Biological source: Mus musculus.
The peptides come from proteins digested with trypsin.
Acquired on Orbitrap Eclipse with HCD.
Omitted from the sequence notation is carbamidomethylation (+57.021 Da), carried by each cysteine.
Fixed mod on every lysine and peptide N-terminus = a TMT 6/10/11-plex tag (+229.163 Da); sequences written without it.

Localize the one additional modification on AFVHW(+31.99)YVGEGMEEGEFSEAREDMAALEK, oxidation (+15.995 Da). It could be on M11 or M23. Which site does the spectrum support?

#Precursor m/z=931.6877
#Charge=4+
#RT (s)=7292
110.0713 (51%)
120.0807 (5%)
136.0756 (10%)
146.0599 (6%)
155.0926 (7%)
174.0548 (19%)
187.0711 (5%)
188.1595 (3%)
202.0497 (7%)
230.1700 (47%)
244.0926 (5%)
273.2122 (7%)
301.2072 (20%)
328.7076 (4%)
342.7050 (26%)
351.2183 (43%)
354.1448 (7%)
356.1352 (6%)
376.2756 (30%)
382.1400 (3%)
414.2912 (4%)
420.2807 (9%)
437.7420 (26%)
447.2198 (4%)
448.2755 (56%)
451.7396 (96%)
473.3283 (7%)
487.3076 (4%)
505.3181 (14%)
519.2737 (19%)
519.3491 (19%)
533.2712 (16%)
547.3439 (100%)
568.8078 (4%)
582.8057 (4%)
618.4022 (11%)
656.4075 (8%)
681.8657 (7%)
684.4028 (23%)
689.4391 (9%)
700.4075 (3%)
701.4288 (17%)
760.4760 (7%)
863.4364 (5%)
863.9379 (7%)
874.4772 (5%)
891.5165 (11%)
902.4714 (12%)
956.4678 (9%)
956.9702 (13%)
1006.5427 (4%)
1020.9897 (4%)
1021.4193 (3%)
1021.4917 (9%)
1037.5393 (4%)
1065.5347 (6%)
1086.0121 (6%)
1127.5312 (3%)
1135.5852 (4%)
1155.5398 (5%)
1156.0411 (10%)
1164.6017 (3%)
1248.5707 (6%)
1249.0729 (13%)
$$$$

Ion(s) y10++ at 681.8657, y6 at 891.5165 and y15++ at 956.4678: match for M11, no match for M23. The site is M11: AFVHW(+31.99)YVGEGM(+15.99)EEGEFSEAREDMAALEK.

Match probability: 90%
Peak identities: Imm-H = 110.0713, Imm-F = 120.0807, Imm-Y = 136.0756, internal GE = 187.0711, intact tag = 230.1700, internal GEG = 244.0926, a1 = 273.2122, b1 = 301.2072, b4++ = 342.7050, internal W(+31.99)Y-CO = 354.1448, internal HW(+31.99) = 356.1352, y1 = 376.2756, internal W(+31.99)Y = 382.1400, a2 = 420.2807, b2 = 448.2755, b5++ = 451.7396, y2-H2O = 487.3076, y2 = 505.3181, a3 = 519.3491, b6++ = 533.2712, b3 = 547.3439, b7++ = 582.8057, y3 = 618.4022, a4 = 656.4075, y10++ = 681.8657, b4 = 684.4028, y4 = 689.4391, y5 = 760.4760, y13++ = 863.4364, y13++ isotope = 863.9379, a5 = 874.4772, y6 = 891.5165, b5 = 902.4714, y15++ = 956.4678, y15++ isotope = 956.9702, y7 = 1006.5427, y16++ = 1020.9897, y16++ isotope = 1021.4917, a6 = 1037.5393, b6 = 1065.5347, y8 = 1135.5852, b7 = 1164.6017